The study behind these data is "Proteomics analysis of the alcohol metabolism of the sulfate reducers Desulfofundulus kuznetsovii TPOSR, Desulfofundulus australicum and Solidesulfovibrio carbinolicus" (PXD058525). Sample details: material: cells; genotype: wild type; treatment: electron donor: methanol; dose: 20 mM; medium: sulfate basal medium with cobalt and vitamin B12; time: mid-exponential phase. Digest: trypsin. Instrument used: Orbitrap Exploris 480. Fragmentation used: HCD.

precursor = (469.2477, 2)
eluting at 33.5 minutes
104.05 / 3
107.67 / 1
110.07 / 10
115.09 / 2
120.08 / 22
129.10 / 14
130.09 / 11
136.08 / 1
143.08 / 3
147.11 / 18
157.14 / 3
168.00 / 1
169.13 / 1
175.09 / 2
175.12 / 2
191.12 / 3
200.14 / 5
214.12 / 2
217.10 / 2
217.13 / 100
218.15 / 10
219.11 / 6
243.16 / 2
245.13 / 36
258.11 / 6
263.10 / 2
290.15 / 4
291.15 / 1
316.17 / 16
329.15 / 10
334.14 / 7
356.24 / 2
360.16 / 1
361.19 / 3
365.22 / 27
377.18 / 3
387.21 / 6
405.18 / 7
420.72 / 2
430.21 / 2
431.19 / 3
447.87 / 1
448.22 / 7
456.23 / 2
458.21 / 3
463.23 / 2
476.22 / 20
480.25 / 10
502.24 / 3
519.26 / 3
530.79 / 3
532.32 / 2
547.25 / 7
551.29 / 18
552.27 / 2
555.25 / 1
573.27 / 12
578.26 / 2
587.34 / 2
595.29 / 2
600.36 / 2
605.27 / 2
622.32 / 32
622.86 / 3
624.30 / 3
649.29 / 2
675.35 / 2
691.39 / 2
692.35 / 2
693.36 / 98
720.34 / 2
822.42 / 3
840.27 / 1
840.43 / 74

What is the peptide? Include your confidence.
- PFAAADFAK (99%)

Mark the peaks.
115.09 is int. AA-CO | 120.08 is F immonium | 129.10 is y1-H2O | 130.09 is y1-NH3 | 143.08 is int. AA | 147.11 is y1 | 191.12 is int. FA-CO | 200.14 is y2-H2O | 214.12 is int. AAA | 217.13 is a2 | 218.15 is y2 | 219.11 is int. FA | 245.13 is b2 | 258.11 is int. AAD | 263.10 is int. DF | 290.15 is int. FAA | 316.17 is b3 | 329.15 is int. AAAD | 334.14 is int. ADF | 361.19 is int. FAAA | 365.22 is y3 | 387.21 is b4 | 405.18 is int. AADF | 420.72 is y8^2 | 480.25 is y4 | 551.29 is y5 | 555.25 is b6-H2O | 573.27 is b6 | 622.32 is y6 | 675.35 is y7-H2O | 693.36 is y7 | 720.34 is b7 | 822.42 is y8-H2O | 840.43 is y8